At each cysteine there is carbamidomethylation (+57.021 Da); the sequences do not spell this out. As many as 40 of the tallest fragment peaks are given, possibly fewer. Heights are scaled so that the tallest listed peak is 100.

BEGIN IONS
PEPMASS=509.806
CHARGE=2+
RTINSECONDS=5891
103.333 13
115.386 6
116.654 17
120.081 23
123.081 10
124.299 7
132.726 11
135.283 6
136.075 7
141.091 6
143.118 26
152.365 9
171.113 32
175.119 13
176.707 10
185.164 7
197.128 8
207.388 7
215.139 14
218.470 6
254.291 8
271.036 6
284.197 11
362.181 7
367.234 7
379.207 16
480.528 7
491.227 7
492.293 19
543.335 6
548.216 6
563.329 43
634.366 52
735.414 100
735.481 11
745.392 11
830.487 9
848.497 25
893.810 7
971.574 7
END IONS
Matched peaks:
175.119 → y(1)
379.207 → y(3)
492.293 → y(4)
563.329 → y(5)
634.366 → y(6)
735.414 → y(7)
848.497 → y(8)
171.113 → b(2)
284.197 → b(3)
362.181 → y(3)-NH3
830.487 → y(8)-H2O
367.234 → b(4)-H2O
143.118 → a(2)
197.128 → int. LT-H2O
215.139 → int. LT
120.081 → Imm-F
Sequence: GLLTAALFGR
Conf.: near certain, 99%
Calculated mass: 1017.5971 Da
Intensity explained: 67%
Bonds covered: 7 of 9
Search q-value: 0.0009
Taxon: Stylophora pistillata
Observed mass: 1017.597 Da

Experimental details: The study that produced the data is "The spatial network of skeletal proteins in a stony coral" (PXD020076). The sample was sourced from Stylophora pistillata. The study maps spatial protein–protein interactions among the organic matrix proteins embedded in the skeleton of the stony coral Stylophora pistillata. Cleaned, powdered skeleton was chemically cross-linked with BS3, then decalcified in EDTA, giving EDTA-soluble and EDTA-insoluble protein fractions. Cross-linked peptides were identified by tandem mass spectrometry to build interaction networks. Protein digestion was performed with trypsin. Instrument: Q Exactive HF.